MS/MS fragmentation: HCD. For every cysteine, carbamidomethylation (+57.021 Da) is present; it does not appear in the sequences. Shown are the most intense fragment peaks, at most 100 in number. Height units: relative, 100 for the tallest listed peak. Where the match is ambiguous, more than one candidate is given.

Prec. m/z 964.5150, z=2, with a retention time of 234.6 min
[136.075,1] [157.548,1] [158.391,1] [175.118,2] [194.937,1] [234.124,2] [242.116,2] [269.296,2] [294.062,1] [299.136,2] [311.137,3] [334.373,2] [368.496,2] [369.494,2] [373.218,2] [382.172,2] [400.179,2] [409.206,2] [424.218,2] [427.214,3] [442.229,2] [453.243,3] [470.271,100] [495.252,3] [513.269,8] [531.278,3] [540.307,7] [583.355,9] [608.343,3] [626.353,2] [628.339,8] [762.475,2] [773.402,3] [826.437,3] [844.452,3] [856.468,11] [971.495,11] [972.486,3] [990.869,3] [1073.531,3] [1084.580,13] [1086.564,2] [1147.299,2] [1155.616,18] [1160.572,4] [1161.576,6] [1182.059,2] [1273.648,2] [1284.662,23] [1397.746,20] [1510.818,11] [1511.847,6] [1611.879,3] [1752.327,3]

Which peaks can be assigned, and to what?
y1 at 175.118; b4-H2O at 299.136; y3 at 373.218; b5-H2O at 400.179; y4-NH3 at 453.243; y4 at 470.271; b6-H2O at 513.269; b6 at 531.278; y5 at 583.355; b7-H2O at 626.353; b8 at 773.402; b9-H2O at 826.437; y7 at 856.468; y8 at 971.495; y9 at 1084.580; y10 at 1155.616; y11 at 1284.662; y12 at 1397.746; y13 at 1510.818; y14 at 1611.879

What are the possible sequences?
ASGTTLLEALDCILPPTR
Confidence in the match: 0.99
Other possibilities: none